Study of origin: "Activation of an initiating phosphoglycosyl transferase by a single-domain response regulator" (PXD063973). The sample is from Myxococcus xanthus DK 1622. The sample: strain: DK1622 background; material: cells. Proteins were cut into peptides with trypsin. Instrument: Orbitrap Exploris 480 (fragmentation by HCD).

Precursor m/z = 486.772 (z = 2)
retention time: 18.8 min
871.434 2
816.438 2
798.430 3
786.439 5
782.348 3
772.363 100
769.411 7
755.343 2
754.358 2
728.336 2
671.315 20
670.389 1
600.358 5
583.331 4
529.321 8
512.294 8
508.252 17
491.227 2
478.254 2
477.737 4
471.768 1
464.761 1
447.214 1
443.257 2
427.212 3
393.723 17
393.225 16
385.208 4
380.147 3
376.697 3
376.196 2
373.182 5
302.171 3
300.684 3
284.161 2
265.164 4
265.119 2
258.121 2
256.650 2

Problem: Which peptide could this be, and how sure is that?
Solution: SVWAPTRR (0.99)

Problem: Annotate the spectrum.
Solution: y4-NH3²⁺ = 256.650; y4²⁺ = 265.164; y5²⁺ = 300.684; y6-NH3²⁺ = 385.208; y6²⁺ = 393.723; y7²⁺ = 443.257; y4-NH3 = 512.294; y4 = 529.321; y5-NH3 = 583.331; y5 = 600.358; y6-NH3 = 769.411; y6 = 786.439; b7 = 798.430